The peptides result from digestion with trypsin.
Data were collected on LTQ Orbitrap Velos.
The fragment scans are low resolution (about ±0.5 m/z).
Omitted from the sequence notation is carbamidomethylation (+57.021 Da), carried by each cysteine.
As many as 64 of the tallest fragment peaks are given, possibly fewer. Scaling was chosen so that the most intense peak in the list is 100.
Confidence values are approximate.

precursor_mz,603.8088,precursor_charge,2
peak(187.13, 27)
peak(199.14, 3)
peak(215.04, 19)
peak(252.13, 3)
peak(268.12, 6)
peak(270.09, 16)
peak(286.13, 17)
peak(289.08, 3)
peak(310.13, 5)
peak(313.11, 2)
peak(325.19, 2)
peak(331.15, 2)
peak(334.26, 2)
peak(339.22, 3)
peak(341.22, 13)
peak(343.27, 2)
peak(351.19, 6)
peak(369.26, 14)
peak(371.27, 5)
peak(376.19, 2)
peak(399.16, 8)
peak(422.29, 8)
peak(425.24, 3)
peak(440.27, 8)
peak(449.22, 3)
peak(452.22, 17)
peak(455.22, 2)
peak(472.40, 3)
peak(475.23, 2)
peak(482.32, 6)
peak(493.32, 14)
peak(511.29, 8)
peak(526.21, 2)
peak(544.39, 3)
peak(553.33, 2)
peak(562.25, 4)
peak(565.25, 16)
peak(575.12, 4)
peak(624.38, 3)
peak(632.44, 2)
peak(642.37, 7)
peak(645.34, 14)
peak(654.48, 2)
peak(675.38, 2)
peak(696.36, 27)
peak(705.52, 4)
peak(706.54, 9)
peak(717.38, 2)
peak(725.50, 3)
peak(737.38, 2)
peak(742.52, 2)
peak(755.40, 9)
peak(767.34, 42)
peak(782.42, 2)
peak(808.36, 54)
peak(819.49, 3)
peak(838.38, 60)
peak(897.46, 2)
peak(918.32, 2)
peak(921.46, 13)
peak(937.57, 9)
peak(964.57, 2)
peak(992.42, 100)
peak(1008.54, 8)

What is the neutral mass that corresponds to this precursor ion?
In daltons, 1205.603, from (m/z − 1.00728) × 2.

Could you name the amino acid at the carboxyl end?
Lysine, symbol K.

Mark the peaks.
310.13 [y2 +YK]; 425.24 [y3 +D]; 482.32 [y4 +G]; 645.34 [y5 +Y]; 808.36 [y6 +Y]; 921.46 [y7 +I]; 992.42 [y8 +A]; 215.04 [b2 +TI]; 286.13 [b3 +A]; 399.16 [b4 +I]; 562.25 [b5 +Y]; 725.50 [b6 +Y]; 782.42 [b7 +G]; 897.46 [b8 +D]; 452.22 [y7-H2O++]; 268.12 [b3-H2O]; 187.13 [a2]; 371.27 [a4]

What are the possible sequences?
  TIAIYYGDYK: 99%

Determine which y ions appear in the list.
y2, y3, y4, y5, y6, y7 and y8.